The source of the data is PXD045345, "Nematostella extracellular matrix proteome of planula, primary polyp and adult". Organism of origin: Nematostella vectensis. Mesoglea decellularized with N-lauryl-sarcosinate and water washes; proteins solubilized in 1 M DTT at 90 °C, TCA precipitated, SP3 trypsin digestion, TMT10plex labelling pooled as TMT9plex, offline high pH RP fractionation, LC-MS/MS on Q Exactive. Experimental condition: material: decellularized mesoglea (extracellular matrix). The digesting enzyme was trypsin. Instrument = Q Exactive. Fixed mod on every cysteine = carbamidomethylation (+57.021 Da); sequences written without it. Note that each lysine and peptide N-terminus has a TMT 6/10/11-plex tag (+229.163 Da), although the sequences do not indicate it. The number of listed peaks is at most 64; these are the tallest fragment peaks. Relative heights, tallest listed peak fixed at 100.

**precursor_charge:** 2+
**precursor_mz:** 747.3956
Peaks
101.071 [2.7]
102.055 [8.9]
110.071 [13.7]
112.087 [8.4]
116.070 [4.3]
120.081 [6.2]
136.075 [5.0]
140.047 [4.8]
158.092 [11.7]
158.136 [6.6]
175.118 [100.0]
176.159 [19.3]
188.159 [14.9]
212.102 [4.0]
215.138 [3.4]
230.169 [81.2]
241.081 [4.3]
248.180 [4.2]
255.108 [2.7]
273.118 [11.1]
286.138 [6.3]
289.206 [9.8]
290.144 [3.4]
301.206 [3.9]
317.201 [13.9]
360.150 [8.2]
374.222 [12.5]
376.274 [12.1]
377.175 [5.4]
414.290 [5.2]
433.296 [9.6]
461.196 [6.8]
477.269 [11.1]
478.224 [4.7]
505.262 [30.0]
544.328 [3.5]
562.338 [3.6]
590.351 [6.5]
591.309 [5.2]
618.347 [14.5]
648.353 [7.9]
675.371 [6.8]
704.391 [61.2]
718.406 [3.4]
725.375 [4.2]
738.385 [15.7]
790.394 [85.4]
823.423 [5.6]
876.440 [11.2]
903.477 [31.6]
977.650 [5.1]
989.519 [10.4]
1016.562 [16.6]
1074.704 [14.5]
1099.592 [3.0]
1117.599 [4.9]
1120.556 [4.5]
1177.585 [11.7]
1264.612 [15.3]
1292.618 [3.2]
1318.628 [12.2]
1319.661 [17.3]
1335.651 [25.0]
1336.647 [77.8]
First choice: SGMIGDLLTSDR
Conf.: almost certain, 99%
Mods: only the fixed ones; Formula: C59[13C]4H109N16[15N]O22S; Theoretical neutral mass: 1492.7758 Da; Precursor mass error: +0.5 ppm; Intensity explained: 67%; Cleavages seen: 11 of 11; Source protein: Fungal lipase-type domain-containing protein (NEMVEDRAFT_v1g203024, A7RW46); Residues: 477-488; Protein's organism: Nematostella vectensis; Measured neutral mass: 1492.777 Da; Order not fixed by the main ion series: none
What each peak is: 175.118 is y1, 290.144 is y2, 377.175 is y3, 478.224 is y4, 591.309 is y5, 704.391 is y6, 876.440 is y8, 989.519 is y9, 1120.556 is y10, 1177.585 is y11, 317.201 is b1, 374.222 is b2, 505.262 is b3, 618.347 is b4, 675.371 is b5, 790.394 is b6, 903.477 is b7, 1016.562 is b8, 1117.599 is b9, 1319.661 is b11, 158.092 is y1-NH3, 273.118 is y2-NH3, 360.150 is y3-NH3, 461.196 is y4-NH3, 1099.592 is b9-H2O, 289.206 is a1, 477.269 is a3, 590.351 is a4, 738.385 is precursor-H2O++, 215.138 is internal LT, 286.138 is internal IGD, 112.087 is immonium R-NH3, 230.169 is intact tag